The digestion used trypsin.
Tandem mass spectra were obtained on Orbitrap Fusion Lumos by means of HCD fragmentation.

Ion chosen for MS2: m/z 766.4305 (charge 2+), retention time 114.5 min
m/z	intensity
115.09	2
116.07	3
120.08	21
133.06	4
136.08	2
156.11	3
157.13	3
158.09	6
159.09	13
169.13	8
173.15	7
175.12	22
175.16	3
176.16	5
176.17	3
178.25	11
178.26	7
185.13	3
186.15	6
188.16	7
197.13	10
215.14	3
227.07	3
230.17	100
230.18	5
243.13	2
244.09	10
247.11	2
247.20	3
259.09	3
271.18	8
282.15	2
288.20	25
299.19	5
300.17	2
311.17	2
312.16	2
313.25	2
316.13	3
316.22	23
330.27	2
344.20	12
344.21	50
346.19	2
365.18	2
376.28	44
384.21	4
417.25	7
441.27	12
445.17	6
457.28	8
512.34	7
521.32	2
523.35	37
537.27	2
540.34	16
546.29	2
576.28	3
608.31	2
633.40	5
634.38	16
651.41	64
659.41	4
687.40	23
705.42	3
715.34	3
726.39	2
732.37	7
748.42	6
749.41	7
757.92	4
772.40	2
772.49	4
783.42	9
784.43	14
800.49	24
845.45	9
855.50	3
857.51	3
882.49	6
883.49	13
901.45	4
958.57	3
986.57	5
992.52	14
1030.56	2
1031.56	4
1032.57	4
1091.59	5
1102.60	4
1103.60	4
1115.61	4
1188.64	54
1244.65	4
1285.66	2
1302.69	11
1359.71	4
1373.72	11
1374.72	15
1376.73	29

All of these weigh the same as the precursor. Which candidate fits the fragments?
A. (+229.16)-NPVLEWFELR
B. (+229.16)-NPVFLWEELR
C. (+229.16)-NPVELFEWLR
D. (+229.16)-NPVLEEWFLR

Answer: B
The b and y ion matches total 12 for A, 17 for B, 10 for C and 10 for D.

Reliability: 0.99
Annotation: 230.17 intact tag; 1188.64 y9+; 344.21 b1+; 288.20 y2+; 800.49 b5+; 316.22 a1+; 687.40 b4+; 175.12 y1+; 120.08 imm(F); 540.34 b3+; 992.52 y7+; 159.09 imm(W); 441.27 b2+; 344.20 internal PVF; 845.45 y6+; 457.28 internal PVFL; 271.18 y2-NH3+; 512.34 a3+; 732.37 y5+; 417.25 y3+; 445.17 internal WEE; 158.09 y1-NH3+; 986.57 b6+; 1091.59 y8+; 1115.61 b7+; 659.41 a4+; 757.92 p-NH3++; 1244.65 b8+; 772.49 a5+; 958.57 a6+; 715.34 y5-NH3+; 576.28 internal FLWE; 772.40 internal PVFLWE; 546.29 y4+